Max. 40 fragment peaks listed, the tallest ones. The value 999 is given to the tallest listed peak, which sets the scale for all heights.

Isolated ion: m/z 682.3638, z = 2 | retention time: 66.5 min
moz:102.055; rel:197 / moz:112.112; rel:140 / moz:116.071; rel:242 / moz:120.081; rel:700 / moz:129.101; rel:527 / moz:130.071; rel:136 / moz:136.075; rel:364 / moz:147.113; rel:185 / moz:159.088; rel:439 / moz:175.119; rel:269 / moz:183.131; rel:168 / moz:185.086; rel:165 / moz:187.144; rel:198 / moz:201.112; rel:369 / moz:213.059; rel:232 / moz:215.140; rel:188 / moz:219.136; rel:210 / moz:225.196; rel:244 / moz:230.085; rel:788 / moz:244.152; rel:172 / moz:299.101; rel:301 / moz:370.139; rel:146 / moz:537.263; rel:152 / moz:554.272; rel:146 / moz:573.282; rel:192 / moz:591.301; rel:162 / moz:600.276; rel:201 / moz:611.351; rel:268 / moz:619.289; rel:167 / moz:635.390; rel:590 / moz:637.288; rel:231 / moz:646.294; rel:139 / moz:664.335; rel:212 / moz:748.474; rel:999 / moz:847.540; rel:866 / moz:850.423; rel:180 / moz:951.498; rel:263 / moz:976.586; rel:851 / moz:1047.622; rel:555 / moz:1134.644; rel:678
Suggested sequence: NDSAEVISFLLR [confident, 99%]
Elemental formula: C60H98N16O20 | Monoisotopic mass: 1362.7143 Da | Error: -0.9 ppm | Stretches of unproven order: N1-D2, S8-L11
Peak identities:
  175.119 y(1)
  635.390 y(5)
  748.474 y(6)
  847.540 y(7)
  976.586 y(8)
  1047.622 y(9)
  1134.644 y(10)
  299.101 b(3)-H2O
  370.139 b(4)-H2O
  102.055 Imm-E
  120.081 Imm-F

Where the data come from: Protease for the digest: trypsin.